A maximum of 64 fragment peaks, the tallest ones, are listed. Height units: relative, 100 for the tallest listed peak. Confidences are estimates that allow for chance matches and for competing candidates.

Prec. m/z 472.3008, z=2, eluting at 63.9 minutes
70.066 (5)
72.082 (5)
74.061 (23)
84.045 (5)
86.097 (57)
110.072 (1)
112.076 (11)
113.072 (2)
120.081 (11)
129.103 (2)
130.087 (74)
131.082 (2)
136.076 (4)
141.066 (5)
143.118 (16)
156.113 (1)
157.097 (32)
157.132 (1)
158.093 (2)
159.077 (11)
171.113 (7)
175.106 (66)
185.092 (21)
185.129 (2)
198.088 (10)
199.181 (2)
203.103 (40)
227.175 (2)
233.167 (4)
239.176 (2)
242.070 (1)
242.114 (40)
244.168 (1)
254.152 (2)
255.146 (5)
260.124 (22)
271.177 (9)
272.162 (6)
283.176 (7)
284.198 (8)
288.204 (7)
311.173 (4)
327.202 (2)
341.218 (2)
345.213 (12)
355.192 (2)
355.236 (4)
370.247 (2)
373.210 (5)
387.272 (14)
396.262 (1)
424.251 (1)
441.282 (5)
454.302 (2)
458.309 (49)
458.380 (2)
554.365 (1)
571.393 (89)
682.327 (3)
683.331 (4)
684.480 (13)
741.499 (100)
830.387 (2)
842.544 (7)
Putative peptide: TTGILAVLR
ID confidence: 99%
Also possible: -
PTMs: none
Elemental formula: C42H78N12O12
Theoretical neutral mass: 942.5862 Da
Matched intensity: 76%
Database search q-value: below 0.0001
Precursor neutral mass: 942.587 Da
Order not shown by the fragments: L8-R9
Peaks accounted for: 288.20 (y2+) | 387.27 (y3+) | 458.31 (y4+) | 571.39 (y5+) | 684.48 (y6+) | 741.50 (y7+) | 842.54 (y8+) | 203.10 (b2+) | 260.12 (b3+) | 373.21 (b4+) | 158.09 (y1-NH3+) | 271.18 (y2-NH3+) | 370.25 (y3-NH3+) | 441.28 (y4-NH3+) | 554.37 (y5-NH3+) | 185.09 (b2-H2O+) | 242.11 (b3-H2O+) | 74.06 (a1+) | 175.11 (a2+) | 345.21 (a4+) | 131.08 (int TG-CO) | 141.07 (int TG-H2O) | 143.12 (int GI-CO) | 157.13 (int LA-CO) | 159.08 (int TG) | 171.11 (int GI) | 185.13 (int LA) | 199.18 (int IL-CO) | 227.18 (int IL) | 254.15 (int TGI-H2O) | 272.16 (int TGI) | 284.20 (int GIL) | 355.24 (int GILA) | 72.08 (immonium V) | 86.10 (immonium L/I)

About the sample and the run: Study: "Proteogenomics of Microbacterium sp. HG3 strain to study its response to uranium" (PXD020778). The biological source of the sample is Microbacterium sp. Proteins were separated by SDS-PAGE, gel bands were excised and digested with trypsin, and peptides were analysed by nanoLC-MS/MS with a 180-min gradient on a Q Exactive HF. The sample: strain: HG3. The digesting enzyme was trypsin. The experiment used Q Exactive HF as its mass spectrometer.